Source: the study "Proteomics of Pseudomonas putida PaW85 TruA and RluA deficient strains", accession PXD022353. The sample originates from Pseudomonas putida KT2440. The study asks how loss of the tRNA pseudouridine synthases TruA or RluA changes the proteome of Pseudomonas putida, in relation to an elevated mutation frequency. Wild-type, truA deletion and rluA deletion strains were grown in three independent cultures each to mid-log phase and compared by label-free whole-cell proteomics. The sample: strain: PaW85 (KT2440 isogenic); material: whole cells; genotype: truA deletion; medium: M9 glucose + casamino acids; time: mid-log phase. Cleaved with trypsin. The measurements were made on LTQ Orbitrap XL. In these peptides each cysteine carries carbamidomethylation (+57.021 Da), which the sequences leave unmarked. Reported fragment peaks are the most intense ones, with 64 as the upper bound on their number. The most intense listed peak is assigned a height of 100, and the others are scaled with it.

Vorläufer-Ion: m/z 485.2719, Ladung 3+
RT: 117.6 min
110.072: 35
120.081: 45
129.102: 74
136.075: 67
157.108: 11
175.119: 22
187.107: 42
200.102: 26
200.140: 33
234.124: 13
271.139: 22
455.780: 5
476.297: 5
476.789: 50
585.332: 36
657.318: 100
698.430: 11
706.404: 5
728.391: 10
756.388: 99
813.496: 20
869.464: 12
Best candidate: ERLEEVIAQAKPA
Confidence: high
Modifications: none
Chemical formula: C63H108N18O21
Error: +0.2 ppm
Matched intensity: 51%
Species: Pseudomonas putida
Residues the ladder does not order: E1-E5, A8-K11, P12-A13
Marked peaks: 187.11 = y2, 585.33 = y6, 657.32 = b5, 756.39 = b6, 869.46 = b7, 728.39 = a6, 200.10 = int. AQ, 200.14 = int. AK, 271.14 = int. AQA